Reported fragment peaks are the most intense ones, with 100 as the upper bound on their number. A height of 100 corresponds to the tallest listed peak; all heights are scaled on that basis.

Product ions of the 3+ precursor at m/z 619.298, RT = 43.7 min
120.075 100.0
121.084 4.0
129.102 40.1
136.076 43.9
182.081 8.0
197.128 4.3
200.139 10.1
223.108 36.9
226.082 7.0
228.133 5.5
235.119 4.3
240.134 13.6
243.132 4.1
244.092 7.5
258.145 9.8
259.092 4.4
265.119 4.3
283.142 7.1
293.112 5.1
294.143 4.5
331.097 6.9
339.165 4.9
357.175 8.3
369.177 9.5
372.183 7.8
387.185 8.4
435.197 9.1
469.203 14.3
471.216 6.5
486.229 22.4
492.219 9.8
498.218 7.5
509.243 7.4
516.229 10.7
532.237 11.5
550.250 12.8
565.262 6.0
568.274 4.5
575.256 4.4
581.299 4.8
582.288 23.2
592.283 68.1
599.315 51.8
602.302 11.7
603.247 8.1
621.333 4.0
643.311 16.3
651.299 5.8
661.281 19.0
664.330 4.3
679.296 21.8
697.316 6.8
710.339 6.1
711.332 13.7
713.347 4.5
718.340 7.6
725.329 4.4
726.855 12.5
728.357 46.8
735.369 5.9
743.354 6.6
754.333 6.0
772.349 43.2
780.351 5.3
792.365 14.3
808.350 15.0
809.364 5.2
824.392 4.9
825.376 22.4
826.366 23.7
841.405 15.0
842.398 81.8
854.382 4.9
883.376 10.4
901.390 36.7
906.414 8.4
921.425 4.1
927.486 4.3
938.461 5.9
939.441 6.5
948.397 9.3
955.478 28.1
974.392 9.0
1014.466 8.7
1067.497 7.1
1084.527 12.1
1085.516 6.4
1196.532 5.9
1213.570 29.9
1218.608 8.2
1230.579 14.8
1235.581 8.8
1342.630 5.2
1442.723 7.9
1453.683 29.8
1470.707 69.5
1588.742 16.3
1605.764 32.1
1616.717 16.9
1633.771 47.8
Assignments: y2 +FG at 223.108, y5 +KEY at 643.311, y6 +E at 772.349, y7 +E at 901.390, y8 +L at 1014.466, b3 +KNE at 372.183, b4 +N at 486.229, b5 +L at 599.315, b6 +E at 728.357, b7 +N at 842.398, b8 +L at 955.478, b9 +E at 1084.527, b10 +E at 1213.570, b12 +KE at 1470.707, b13 +Y at 1633.771, y6-H2O at 754.333, y7-H2O at 883.376, b4-NH3 at 469.203, b5-H2O at 581.299, b5-NH3 at 582.288, b6-H2O at 710.339, b6-NH3 at 711.332, b7-H2O at 824.392, b7-NH3 at 825.376, b8-NH3 at 938.461, b9-NH3 at 1067.497, b10-NH3 at 1196.532, b12-NH3 at 1453.683, b12-H2O²⁺ at 726.855, a8 at 927.486, a13 at 1605.764, internal-NL-CO at 200.139, internal-NE-H2O at 226.082, internal-NL at 228.133, internal-EK-H2O at 240.134, internal-LE at 243.132, internal-NE at 244.092, internal-EK at 258.145, internal-EE at 259.092, internal-EY-CO at 265.119, internal-EY at 293.112, internal-ENL-H2O at 339.165, internal-ENL at 357.175, internal-EEK-H2O at 369.177, internal-EEK at 387.185, internal-NENL at 471.216, internal-EEKE at 516.229, internal-EKEY at 550.250, internal-KEYF at 568.274, imm. Y at 136.076
Candidates, best first:
1. KNENLENLEEKEYFG [firm]
Modified residues: none; Monoisotopic mass: 1854.8636 Da; Matched intensity: 60%; Cleavages seen: 10 of 14; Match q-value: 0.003; Protein: Glycoprotein integral membrane protein 1 (GINM1, Q9NU53); Location: 94-108; Protein's organism: Homo sapiens; Measured neutral mass: 1854.872 Da

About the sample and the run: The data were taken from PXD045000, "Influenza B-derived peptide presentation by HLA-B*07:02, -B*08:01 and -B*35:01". Species of origin: Homo sapiens. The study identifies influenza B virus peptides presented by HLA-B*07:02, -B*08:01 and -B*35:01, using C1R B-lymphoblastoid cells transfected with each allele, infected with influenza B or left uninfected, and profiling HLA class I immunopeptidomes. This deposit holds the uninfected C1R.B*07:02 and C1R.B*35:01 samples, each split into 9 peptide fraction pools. Experimental condition: strain: C1R.B*35:01; material: B-lymphoblastoid cells; genotype: transfected with HLA-B*35:01; treatment: uninfected; extract: HLA class I peptides immunopurified with W6/32 antibody; fraction: pool 9. The peptides were not produced by a protease digestion step. Measurements were performed with Q Exactive as the instrument.